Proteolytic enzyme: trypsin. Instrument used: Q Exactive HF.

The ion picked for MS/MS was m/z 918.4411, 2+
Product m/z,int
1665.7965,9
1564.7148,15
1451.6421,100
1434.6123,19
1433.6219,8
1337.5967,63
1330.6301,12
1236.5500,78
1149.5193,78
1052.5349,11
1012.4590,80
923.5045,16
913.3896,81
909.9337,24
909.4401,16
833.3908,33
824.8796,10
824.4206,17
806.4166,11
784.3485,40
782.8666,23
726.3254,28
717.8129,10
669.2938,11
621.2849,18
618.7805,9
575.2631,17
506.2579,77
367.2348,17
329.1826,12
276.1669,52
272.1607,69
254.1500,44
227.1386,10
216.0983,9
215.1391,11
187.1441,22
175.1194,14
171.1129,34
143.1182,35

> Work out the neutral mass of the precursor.
1834.868 Da; that is (m/z − 1.00728) times 2.

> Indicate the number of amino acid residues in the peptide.
It contains 16 residues.

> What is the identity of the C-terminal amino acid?
Arginine (R)

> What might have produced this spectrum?
GITINTSHVEYDTETR (confidence 0.99)

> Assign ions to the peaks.
a2 (143.1182); b2 (171.1129); y1 (175.1194); int. IT-CO (187.1441); int. IT (215.1391); int. NT (216.0983); b3-H2O (254.1500); b3 (272.1607); y2 (276.1669); int. TIN (329.1826); b4-H2O (367.2348); y4 (506.2579); y9++ (575.2631); y10++ (618.7805); y5 (621.2849); y12-NH3++ (717.8129); y12++ (726.3254); y13++ (782.8666); y6 (784.3485); b8-H2O (806.4166); b8 (824.4206); y14-NH3++ (824.8796); y14++ (833.3908); precursor-H2O++ (909.4401); precursor-NH3++ (909.9337); y7 (913.3896); b9 (923.5045); y8 (1012.4590); b10 (1052.5349); y9 (1149.5193); y10 (1236.5500); b12 (1330.6301); y11 (1337.5967); y12-H2O (1433.6219); y12-NH3 (1434.6123); y12 (1451.6421); y13 (1564.7148)

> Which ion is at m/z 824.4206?
The signal at m/z 824.4206 is annotated b8: the first 8 residues (GITINTSH), charge 1+.